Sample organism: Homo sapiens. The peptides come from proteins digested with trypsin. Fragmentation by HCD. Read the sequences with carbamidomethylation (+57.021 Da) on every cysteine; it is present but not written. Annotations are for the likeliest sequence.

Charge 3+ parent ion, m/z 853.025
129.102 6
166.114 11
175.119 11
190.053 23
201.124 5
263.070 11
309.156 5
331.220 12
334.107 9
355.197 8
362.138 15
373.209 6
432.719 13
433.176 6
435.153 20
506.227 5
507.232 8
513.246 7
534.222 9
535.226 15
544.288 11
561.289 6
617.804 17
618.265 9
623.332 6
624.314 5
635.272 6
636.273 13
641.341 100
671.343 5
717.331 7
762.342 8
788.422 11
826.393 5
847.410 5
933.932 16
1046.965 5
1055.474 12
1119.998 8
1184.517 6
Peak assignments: 175.119 -> y1; 331.220 -> y2; 166.114 -> y2++; 432.719 -> y7++; 617.804 -> y10++; 762.342 -> y12++; 826.393 -> y13++; 933.932 -> y15++; 1055.474 -> y17++; 1119.998 -> y18++; 1184.517 -> y19++; 190.053 -> b1; 847.410 -> y7-NH3; 1046.965 -> y17-NH3++; 534.222 -> internal PYSAD
Match: [+42.0106]-M[+15.9949]EENESQKCEPCLPYSADRR
Match probability: 90%
Elemental formula: C102H161N31O40S3
Matched intensity: 35%
Backbone bonds with an ion: 10 of 19
Protein: Sickle tail protein homolog (KIAA1217, Q5T5P2)
Position in protein: 1-20
Measured neutral mass: 2556.053 Da
Order not fixed by the main ion series: N4-E5, S6-Q7, C9-E10, P11-L13, P14-D18